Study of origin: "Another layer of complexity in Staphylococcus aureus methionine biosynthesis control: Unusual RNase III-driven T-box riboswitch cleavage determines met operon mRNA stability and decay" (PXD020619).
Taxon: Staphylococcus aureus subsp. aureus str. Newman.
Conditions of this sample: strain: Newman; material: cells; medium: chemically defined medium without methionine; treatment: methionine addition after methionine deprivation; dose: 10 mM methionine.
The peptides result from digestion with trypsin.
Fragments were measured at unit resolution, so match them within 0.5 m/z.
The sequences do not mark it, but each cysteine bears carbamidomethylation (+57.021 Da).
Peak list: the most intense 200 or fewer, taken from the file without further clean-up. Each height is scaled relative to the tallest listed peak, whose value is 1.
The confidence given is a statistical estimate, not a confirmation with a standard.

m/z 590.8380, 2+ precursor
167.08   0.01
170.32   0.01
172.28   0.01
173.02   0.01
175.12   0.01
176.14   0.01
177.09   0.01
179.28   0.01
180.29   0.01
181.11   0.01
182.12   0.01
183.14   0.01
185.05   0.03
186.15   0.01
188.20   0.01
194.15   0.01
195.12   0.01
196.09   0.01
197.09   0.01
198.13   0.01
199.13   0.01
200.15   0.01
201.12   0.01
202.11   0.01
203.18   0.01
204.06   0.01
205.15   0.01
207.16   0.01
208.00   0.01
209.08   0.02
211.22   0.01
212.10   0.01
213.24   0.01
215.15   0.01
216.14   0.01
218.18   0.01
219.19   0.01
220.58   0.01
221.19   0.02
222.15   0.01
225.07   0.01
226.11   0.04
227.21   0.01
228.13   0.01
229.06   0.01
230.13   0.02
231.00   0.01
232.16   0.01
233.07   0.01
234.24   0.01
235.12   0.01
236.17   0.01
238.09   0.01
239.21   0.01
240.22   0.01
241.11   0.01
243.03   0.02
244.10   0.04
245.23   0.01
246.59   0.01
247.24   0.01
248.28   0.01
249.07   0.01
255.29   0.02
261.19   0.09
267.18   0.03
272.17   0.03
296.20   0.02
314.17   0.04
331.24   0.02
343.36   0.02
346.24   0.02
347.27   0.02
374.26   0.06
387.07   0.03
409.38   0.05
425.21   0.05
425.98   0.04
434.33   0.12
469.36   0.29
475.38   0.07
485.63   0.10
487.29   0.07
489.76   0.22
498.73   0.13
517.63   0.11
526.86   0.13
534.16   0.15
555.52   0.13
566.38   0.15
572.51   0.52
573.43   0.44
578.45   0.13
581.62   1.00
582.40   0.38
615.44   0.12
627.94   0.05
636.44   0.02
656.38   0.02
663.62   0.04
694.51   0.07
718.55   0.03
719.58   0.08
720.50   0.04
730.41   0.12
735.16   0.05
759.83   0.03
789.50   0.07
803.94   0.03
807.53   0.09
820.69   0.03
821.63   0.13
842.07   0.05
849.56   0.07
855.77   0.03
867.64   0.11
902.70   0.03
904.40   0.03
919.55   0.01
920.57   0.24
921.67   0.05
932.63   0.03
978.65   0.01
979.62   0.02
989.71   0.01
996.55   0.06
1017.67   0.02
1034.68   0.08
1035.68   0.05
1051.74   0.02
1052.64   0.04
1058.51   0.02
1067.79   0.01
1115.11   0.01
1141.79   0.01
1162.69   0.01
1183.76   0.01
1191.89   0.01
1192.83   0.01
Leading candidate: LAEHDKLINK (confidence 99%)
Modified residues: none; Bond coverage: 9 of 9; Protein match: Ferrichrome ABC transporter lipoprotein (NWMN_2078, A0A0H3K9U6); Residues: 174-183; Protein's organism: Staphylococcus aureus; Observed mass: 1179.661 Da; Order not shown by the fragments: none
Identified fragments:
261.19: y2
374.26: y3
487.29: y4
615.44: y5
730.41: y6
867.64: y7
996.55: y8
498.73: y8++
534.16: y9++
185.05: b2
314.17: b3
566.38: b5
694.51: b6
807.53: b7
920.57: b8
1034.68: b9
244.10: y2-NH3
469.36: y4-H2O
849.56: y7-H2O
979.62: y8-NH3
296.20: b3-H2O
789.50: b7-H2O
902.70: b8-H2O
434.33: y7++ or b4-NH3
581.62: precursor-H2O++
921.67: b8 isotope
1035.68: b9 isotope